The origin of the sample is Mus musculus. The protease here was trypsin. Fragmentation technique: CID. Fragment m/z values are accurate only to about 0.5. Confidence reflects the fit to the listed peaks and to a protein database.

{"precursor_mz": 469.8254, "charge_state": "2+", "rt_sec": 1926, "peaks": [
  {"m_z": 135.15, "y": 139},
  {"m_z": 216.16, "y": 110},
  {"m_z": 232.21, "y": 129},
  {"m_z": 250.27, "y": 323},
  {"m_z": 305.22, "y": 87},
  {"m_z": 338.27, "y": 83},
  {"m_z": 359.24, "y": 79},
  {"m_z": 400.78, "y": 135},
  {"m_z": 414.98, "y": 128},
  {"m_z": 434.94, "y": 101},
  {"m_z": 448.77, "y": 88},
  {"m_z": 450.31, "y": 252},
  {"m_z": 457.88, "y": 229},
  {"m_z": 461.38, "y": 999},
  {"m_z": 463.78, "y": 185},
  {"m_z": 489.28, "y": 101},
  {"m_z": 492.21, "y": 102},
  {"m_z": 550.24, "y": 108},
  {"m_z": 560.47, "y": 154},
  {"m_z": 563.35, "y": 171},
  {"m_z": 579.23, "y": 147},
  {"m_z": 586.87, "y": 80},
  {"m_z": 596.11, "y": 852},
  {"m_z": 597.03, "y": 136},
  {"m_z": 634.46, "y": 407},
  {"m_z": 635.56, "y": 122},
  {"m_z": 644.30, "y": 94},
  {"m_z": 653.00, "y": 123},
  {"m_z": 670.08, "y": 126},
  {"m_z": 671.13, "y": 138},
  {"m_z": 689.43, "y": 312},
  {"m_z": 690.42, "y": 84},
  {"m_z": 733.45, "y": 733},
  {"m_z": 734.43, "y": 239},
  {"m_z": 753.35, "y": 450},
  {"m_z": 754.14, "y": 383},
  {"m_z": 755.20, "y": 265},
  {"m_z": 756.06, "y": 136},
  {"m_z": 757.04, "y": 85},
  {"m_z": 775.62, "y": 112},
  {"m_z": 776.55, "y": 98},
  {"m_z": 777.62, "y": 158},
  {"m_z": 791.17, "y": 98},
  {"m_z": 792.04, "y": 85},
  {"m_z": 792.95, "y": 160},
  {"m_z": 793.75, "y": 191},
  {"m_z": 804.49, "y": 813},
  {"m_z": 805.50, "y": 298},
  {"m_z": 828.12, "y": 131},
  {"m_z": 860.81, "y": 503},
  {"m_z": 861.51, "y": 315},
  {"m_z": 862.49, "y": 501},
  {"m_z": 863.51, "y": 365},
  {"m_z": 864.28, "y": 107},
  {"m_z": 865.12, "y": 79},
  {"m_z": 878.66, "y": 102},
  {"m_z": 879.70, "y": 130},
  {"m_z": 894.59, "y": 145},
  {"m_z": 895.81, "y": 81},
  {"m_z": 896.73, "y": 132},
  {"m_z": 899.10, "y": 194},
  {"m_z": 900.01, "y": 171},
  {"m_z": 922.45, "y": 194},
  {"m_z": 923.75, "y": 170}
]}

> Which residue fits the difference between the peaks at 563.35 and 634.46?
The spacing of 71.11 matches alanine (A), whose residue mass is 71.04.

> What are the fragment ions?
y(2) +PK(+6.02)	250.27
y(4) +SL	450.31
y(5) +I	563.35
y(6) +A	634.46
y(7) +V	733.45
y(8) +A	804.49
b(3) +K(+6.02)AV	305.22
b(5) +AI	489.28
b(7) +SL	689.43
y(1)-H2O	135.15
y(2)-H2O	232.21
b(4)-NH3	359.24
y(6) 13C	635.56
b(7) 13C	690.42
y(7) 13C	734.43
y(8) 13C	805.50

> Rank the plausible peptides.
K(+6.02)AVAISLPK(+6.02) (prob. 0.99)

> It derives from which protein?
Serpin H1 (Serpinh1, P19324), residues 299 to 307.

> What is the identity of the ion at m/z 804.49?
m/z 804.49 corresponds to y(8), i.e. the last 8 residues (AVAISLPK), charge 1+.